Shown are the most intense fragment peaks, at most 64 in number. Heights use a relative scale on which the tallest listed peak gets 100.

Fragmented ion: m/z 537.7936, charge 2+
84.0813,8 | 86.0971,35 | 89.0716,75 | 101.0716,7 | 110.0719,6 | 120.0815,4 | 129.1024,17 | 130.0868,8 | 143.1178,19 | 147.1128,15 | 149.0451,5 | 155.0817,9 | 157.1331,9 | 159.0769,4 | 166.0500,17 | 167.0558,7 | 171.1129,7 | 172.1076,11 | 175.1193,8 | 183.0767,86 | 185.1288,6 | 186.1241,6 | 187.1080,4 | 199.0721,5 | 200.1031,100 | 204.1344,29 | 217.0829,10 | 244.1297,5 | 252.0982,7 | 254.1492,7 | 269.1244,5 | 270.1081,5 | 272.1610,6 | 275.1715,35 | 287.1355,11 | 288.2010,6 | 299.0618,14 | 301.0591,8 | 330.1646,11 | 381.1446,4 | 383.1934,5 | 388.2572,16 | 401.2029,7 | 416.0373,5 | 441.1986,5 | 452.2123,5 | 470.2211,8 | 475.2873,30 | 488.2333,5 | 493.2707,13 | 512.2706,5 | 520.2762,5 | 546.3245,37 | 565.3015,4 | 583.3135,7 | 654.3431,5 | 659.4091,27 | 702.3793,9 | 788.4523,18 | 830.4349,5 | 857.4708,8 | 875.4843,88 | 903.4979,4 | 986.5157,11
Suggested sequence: AQSELASLAGK [firm]
Mods: none
Molecular formula: C45H79N13O17
Calculated monoisotopic mass: 1073.5717 Da
Intensity explained: 71%
Taxon: Frankia alni
Observed mass: 1073.573 Da
Order taken from the database: A1-Q2
Peaks accounted for:
84.0813,8 = imm(K-NH3) | 86.0971,35 = imm(L/I) | 89.0716,75 = unassigned | 101.0716,7 = imm(Q) | 110.0719,6 = unassigned | 120.0815,4 = unassigned | 129.1024,17 = y1-H2O | 130.0868,8 = y1-NH3 | 143.1178,19 = unassigned | 147.1128,15 = y1 | 149.0451,5 = unassigned | 155.0817,9 = unassigned | 157.1331,9 = internal LA-CO | 159.0769,4 = internal AS | 166.0500,17 = unassigned | 167.0558,7 = unassigned | 171.1129,7 = unassigned | 172.1076,11 = a2 | 175.1193,8 = unassigned | 183.0767,86 = b2-NH3 | 185.1288,6 = internal LA | 186.1241,6 = y2-H2O | 187.1080,4 = y2-NH3 | 199.0721,5 = internal SE-H2O | 200.1031,100 = b2 | 204.1344,29 = y2 | 217.0829,10 = internal SE | 244.1297,5 = unassigned | 252.0982,7 = unassigned | 254.1492,7 = internal LAS-H2O | 269.1244,5 = b3-H2O | 270.1081,5 = b3-NH3 | 272.1610,6 = internal LAS | 275.1715,35 = y3 | 287.1355,11 = b3 | 288.2010,6 = unassigned | 299.0618,14 = unassigned | 301.0591,8 = unassigned | 330.1646,11 = internal SEL | 381.1446,4 = unassigned | 383.1934,5 = unassigned | 388.2572,16 = y4 | 401.2029,7 = internal SELA | 416.0373,5 = unassigned | 441.1986,5 = unassigned | 452.2123,5 = unassigned | 470.2211,8 = unassigned | 475.2873,30 = y5 | 488.2333,5 = unassigned | 493.2707,13 = y10-H2O(2+) | 512.2706,5 = unassigned | 520.2762,5 = unassigned | 546.3245,37 = y6 | 565.3015,4 = unassigned | 583.3135,7 = unassigned | 654.3431,5 = unassigned | 659.4091,27 = y7 | 702.3793,9 = unassigned | 788.4523,18 = y8 | 830.4349,5 = unassigned | 857.4708,8 = y9-H2O | 875.4843,88 = y9 | 903.4979,4 = unassigned | 986.5157,11 = y10-NH3

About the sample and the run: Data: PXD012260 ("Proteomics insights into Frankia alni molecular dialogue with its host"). Material from Frankia alni ACN14a was analysed. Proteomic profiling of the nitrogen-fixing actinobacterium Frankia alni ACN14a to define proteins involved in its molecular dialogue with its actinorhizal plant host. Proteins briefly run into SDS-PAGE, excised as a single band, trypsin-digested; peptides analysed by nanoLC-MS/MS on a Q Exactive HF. Conditions of this sample: strain: ACN14a. Enzyme: trypsin.